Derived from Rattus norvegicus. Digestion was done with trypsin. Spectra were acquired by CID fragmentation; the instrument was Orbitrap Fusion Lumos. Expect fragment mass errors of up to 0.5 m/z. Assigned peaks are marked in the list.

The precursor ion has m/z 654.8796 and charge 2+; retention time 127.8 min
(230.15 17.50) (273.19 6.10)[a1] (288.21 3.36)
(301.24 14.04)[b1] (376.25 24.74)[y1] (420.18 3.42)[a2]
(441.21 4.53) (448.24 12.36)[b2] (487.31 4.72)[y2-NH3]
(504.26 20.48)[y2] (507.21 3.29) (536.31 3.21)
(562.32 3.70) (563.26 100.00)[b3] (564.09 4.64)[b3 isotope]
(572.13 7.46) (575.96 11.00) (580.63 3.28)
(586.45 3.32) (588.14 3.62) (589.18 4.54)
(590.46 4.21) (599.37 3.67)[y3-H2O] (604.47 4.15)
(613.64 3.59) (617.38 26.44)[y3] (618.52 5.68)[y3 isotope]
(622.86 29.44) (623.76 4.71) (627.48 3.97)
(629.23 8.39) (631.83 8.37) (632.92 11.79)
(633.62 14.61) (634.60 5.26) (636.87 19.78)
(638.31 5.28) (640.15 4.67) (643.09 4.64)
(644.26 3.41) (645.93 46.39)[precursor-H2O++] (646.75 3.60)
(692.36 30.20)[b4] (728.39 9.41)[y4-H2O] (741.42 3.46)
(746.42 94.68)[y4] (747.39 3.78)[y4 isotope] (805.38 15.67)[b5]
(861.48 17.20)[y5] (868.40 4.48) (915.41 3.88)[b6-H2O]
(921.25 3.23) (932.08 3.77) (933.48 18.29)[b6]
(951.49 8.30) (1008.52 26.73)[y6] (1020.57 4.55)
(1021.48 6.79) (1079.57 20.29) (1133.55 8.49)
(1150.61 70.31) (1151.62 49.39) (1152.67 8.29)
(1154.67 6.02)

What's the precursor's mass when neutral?
1307.745 Da = 2 × (m/z − 1.00728).

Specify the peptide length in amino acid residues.
7 residues.

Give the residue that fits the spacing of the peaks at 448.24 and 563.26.
The peaks are 115.02 apart, matching aspartate (D) with residue mass 115.03.

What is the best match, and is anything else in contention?
[TMT6plex]-AFDELQK[TMT6plex]
Certainty: very high
Other contenders: n/a

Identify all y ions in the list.
y1, y2, y3, y4, y5 and y6.